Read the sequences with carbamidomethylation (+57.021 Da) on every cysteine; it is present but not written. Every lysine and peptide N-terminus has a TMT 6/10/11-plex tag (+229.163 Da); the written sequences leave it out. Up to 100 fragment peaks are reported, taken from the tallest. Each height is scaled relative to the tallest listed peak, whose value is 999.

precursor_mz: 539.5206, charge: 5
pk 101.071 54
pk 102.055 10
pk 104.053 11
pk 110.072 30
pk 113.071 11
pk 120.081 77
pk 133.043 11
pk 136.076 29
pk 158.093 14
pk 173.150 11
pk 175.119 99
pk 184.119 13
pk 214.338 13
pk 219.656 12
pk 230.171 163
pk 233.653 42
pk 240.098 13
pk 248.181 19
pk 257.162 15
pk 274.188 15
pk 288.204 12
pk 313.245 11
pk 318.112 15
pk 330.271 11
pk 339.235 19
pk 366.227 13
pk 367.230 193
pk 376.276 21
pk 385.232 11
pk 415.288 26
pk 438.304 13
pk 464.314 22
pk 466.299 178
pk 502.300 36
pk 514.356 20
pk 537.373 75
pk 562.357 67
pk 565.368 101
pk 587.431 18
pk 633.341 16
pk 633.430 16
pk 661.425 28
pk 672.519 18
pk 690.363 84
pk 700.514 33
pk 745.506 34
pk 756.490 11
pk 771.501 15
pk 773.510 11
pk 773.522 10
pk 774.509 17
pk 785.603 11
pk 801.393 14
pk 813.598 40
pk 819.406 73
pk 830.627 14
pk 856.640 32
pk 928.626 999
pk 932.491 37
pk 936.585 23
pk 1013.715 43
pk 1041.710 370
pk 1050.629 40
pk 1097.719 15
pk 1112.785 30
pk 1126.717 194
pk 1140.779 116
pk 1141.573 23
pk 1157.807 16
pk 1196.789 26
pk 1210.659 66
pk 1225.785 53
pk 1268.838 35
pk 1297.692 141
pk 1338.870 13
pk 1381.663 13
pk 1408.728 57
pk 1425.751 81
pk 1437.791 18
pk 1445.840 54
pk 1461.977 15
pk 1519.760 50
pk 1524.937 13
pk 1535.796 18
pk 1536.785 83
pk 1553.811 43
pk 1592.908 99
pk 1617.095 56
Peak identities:
  175.119 y1 +R
  288.204 y2 +L
  773.522 y4 +KQ
  936.585 y5 +Y
  1050.629 y6 +N
  1210.659 y7 +C
  1297.692 y8 +S
  1425.751 y9 +Q
  1553.811 y10 +Q
  587.431 b1 +K
  700.514 b2 +L
  813.598 b3 +L
  928.626 b4 +D
  1041.710 b5 +L
  1140.779 b6 +V
  1268.838 b7 +Q
  158.093 y1-NH3
  756.490 y4-NH3
  1408.728 y9-NH3
  1535.796 y10-H2O
  1536.785 y10-NH3
  932.491 y13-NH3(2+)
  672.519 a2
  785.603 a3
  1013.715 a5
  1112.785 a6
  101.071 imm Q
  133.043 imm C(cam)
  136.076 imm Y
  230.171 cleaved tag
Top hit: KLLDLVQQSCNYKQLR (confidence 99%)
Mods: only the fixed ones; Molecular formula: C111[13C]12H208N29[15N]3O32S; Calculated mass: 2692.5667 Da; Mass error: -0.0 ppm; Cleavages seen: 14 of 15; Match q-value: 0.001; Precursor neutral mass: 2692.567 Da

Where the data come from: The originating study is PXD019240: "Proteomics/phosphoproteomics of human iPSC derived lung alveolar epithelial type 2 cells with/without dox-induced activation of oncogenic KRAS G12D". This sample is of Homo sapiens origin. Sample details: strain: iPSC line with NKX2-1 GFP and SFTPC tdTomato reporters; material: iPSC-derived alveolar epithelial type 2 cells; genotype: doxycycline-inducible KRAS G12D in AAVS1; extract: whole proteome; tmt mix: doxycycline vs vehicle. Digestion: trypsin. Instrument of acquisition: Q Exactive HF-X. The peak lists were processed by MaxQuant, which moves fragments of known charge to their 1+ m/z.